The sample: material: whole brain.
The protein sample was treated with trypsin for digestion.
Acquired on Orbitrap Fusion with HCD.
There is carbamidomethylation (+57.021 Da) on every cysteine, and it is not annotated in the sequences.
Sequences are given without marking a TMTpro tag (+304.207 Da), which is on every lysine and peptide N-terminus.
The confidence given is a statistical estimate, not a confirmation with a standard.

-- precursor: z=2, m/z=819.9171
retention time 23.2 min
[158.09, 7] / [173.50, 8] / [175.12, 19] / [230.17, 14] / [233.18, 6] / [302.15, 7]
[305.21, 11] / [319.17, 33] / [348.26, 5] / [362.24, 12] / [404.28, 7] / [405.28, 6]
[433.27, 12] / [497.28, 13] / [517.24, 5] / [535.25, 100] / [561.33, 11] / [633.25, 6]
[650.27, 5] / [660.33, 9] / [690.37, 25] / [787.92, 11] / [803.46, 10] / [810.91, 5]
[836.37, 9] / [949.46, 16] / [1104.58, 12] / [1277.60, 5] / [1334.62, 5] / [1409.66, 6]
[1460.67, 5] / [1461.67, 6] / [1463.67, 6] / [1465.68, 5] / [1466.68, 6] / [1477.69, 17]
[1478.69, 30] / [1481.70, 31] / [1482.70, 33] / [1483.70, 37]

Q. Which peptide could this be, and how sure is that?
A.
1. GAQEISVDSEGSR, 0.99

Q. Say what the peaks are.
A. 158.09 = y1-NH3 | 175.12 = y1 | 302.15 = y3-NH3 | 305.21 = intact tag | 319.17 = y3 | 362.24 = b1 | 405.28 = a2 | 433.27 = b2 | 517.24 = y5-H2O | 535.25 = y5 | 561.33 = b3 | 633.25 = y6-NH3 | 650.27 = y6 | 690.37 = b4 | 803.46 = b5 | 810.91 = p-H2O²⁺ | 836.37 = y8 | 949.46 = y9 | 1104.58 = b8 | 1277.60 = y12

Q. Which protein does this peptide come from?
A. Biorientation of chromosomes in cell division 1-like 1 (Bod1l1, M0RC54), residues 1222 to 1234.

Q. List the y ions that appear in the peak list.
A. y1, y3, y5, y6, y8, y9 and y12.